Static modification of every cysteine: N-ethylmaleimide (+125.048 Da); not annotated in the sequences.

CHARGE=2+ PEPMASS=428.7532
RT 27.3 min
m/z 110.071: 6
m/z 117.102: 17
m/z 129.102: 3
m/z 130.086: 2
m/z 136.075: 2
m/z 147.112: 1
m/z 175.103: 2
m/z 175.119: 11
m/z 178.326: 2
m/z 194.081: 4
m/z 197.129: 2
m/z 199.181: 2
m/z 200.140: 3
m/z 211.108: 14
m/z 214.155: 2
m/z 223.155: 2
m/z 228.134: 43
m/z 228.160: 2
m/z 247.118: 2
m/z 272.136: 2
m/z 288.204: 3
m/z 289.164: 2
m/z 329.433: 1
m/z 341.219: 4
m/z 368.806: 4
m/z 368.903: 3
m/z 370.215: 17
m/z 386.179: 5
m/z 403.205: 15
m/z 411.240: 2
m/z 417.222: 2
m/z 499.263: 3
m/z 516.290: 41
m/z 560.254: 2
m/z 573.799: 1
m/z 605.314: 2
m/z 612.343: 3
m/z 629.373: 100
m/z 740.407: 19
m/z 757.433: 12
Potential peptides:
* VQIINNR [99%]
Precursor error: -0.9 ppm
Observed mass: 855.492 Da
Order taken from the database: none
Annotation:
  629.373 y(5)
  228.134 b(2)
  516.290 y(4)
  740.407 y(6)-NH3
  403.205 y(3)
  211.108 b(2)-NH3
  757.433 y(6)
  175.119 y(1)
  386.179 y(3)-NH3
  341.219 b(3)
  612.343 y(5)-NH3
  499.263 y(4)-NH3
  200.140 a(2)
  272.136 y(2)-NH3
  289.164 y(2)

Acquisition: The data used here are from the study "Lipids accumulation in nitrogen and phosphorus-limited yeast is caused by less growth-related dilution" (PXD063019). The study covers Yarrowia lipolytica and Rhodotorula toruloides. Sample details: strain: IFO0880; material: cells; method: label-free data-dependent acquisition, Orbitrap Fusion Lumos. The digestion used trypsin. Peptide fragmentation: HCD.